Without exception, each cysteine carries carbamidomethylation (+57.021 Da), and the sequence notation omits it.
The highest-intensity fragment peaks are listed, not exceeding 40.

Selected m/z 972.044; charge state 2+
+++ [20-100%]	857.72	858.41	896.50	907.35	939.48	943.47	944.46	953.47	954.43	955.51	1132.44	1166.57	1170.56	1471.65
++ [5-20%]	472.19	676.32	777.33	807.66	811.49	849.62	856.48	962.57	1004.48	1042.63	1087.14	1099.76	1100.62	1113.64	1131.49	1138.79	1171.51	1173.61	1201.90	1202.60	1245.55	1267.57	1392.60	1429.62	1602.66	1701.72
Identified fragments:
472.19,y4
676.32,y6
777.33,y7
1004.48,y9
1132.44,y10
1245.55,y11
1392.60,y12
858.41,y15(2+)
811.49,b7
939.48,b8
1166.57,b10
1267.57,b11
1471.65,b13
1602.66,b14
1701.72,b15
Candidate sequences:
1. NIPLLFLQNITGFMVGR[+10.0083], 0.99
Mods: a heavy SILAC label on R17
Chemical formula: C84[13C]6H145N19[15N]4O22S
Calculated mass: 1942.0738 Da
Matched intensity: 38%
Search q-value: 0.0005
Organism: Homo sapiens
Precursor neutral mass: 1942.073 Da
Order taken from the database: N1-I2, P3-L5, N9-I10, G12-F13, G16-R17

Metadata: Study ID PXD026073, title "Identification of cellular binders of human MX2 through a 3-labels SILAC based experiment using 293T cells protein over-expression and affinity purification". The sample comes from Homo sapiens. Conditions of this sample: strain: 293T; material: cell lysate; extract: streptavidin affinity purification. Proteins were proteolysed with trypsin. The mass spectrometer used for acquisition was LTQ Orbitrap Velos. Expect fragment mass errors of up to 0.5 m/z.